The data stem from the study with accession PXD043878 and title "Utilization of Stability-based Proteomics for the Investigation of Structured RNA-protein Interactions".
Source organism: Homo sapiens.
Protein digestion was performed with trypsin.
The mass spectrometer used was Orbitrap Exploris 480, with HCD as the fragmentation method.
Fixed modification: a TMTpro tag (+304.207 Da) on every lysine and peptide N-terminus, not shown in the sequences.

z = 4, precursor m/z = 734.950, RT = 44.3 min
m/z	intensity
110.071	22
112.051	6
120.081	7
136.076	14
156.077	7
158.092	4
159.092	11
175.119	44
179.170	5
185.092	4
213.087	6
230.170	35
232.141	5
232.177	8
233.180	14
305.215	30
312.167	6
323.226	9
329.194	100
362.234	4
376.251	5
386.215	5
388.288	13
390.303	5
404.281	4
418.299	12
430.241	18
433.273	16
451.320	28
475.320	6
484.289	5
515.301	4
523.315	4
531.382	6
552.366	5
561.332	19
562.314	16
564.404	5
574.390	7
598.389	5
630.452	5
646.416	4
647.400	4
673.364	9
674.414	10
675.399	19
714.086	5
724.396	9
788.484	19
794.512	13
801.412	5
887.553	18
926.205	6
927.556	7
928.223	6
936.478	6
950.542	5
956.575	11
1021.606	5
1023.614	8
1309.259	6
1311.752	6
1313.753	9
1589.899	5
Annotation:
- 158.092: y1-NH3
- 175.119: y1
- 305.215: cleaved tag
- 362.234: b1
- 475.320: b2
- 574.390: b3
- 673.364: y6
- 1589.899: y12
Proposed sequence: GIVLEKVGVEAKQP(+15.99)NSAIR
Assignment confidence: less likely
Measured neutral mass: 2935.771 Da